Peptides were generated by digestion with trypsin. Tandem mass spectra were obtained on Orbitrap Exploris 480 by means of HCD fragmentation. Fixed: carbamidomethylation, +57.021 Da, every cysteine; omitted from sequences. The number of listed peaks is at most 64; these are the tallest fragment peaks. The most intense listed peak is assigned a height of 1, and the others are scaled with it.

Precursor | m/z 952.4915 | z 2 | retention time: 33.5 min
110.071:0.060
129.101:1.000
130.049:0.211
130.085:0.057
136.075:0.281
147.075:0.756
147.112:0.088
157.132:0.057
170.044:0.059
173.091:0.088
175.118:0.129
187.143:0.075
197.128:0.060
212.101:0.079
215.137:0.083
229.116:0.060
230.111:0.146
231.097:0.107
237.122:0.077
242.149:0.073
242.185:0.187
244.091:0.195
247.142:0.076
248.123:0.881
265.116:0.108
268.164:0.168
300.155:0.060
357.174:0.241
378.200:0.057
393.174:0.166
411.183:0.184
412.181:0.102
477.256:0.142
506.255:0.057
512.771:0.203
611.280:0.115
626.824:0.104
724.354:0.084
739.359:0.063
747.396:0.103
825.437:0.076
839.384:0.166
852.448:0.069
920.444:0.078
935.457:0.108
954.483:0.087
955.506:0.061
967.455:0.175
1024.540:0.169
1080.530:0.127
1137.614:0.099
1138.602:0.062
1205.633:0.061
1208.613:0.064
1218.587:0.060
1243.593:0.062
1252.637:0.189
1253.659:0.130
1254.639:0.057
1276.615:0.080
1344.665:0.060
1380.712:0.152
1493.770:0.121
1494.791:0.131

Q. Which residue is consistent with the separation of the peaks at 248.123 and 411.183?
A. Here the gap is 163.060, a match for tyrosine (Y) with its residue mass of 163.063.

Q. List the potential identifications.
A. ATLKPEGQQALDQLYTQ [0.99]

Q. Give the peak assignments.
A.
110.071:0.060 n/a
129.101:1.000 n/a
130.049:0.211 y1-NH3
130.085:0.057 n/a
136.075:0.281 immonium Y
147.075:0.756 y1
147.112:0.088 n/a
157.132:0.057 n/a
170.044:0.059 n/a
173.091:0.088 b2
175.118:0.129 n/a
187.143:0.075 int TL-CO
197.128:0.060 int TL-H2O
212.101:0.079 n/a
215.137:0.083 int TL
229.116:0.060 int LD
230.111:0.146 y2-H2O
231.097:0.107 y2-NH3
237.122:0.077 int YT-CO
242.149:0.073 int QL
242.185:0.187 int LK
244.091:0.195 int DQ
247.142:0.076 n/a
248.123:0.881 y2
265.116:0.108 int YT
268.164:0.168 b3-H2O
300.155:0.060 int ALD
357.174:0.241 int LDQ
378.200:0.057 int LYT
393.174:0.166 y3-H2O
411.183:0.184 y3
412.181:0.102 int PEGQ
477.256:0.142 b9++
506.255:0.057 y4-H2O
512.771:0.203 b10++
611.280:0.115 n/a
626.824:0.104 b12++
724.354:0.084 n/a
739.359:0.063 n/a
747.396:0.103 b14++
825.437:0.076 b8
839.384:0.166 n/a
852.448:0.069 n/a
920.444:0.078 n/a
935.457:0.108 n/a
954.483:0.087 n/a
955.506:0.061 n/a
967.455:0.175 n/a
1024.540:0.169 b10
1080.530:0.127 n/a
1137.614:0.099 b11
1138.602:0.062 n/a
1205.633:0.061 n/a
1208.613:0.064 n/a
1218.587:0.060 n/a
1243.593:0.062 n/a
1252.637:0.189 b12
1253.659:0.130 n/a
1254.639:0.057 n/a
1276.615:0.080 n/a
1344.665:0.060 n/a
1380.712:0.152 b13
1493.770:0.121 b14
1494.791:0.131 n/a

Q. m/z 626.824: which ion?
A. Identity of m/z 626.824: b12++ - the first 12 residues (ATLKPEGQQALD), charge 2+.

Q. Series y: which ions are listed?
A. y1, y2 and y3.

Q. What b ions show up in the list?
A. b2, b8, b9, b10, b11, b12, b13 and b14.

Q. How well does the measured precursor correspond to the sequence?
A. Theory gives m/z 952.4916; the error is then -0.1 ppm.